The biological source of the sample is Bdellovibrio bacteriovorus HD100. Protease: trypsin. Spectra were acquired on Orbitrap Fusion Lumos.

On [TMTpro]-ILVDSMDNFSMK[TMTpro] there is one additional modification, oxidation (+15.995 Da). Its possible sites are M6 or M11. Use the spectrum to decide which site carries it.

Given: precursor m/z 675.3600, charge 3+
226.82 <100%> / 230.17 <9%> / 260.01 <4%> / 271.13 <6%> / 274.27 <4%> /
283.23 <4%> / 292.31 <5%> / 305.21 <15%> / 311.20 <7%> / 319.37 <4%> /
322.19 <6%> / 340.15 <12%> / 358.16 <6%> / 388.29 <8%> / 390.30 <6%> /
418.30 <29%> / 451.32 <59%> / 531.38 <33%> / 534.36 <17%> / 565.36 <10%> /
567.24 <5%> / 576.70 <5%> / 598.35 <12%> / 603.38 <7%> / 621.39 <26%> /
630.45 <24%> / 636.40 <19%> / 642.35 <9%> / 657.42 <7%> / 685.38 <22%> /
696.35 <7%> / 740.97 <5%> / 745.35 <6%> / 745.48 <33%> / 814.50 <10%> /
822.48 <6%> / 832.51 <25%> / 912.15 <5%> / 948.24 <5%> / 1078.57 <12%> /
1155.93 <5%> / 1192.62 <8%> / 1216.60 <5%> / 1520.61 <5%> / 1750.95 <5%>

The site is M11: [TMTpro]-ILVDSMDNFSM[Oxidation]K[TMTpro]. The ions y2 at 598.35, y3 at 685.38 and b7 at 1078.57 fit M11 and not M6.

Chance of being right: 99%
Fragment annotation:
mz,ion
305.21,intact tag
390.30,a1
418.30,b1
451.32,y1
531.38,b2
534.36,y2-CH4SO
598.35,y2
621.39,y3-CH4SO
630.45,b3
685.38,y3
745.48,b4
814.50,b5-H2O
832.51,b5
1078.57,b7
1192.62,b8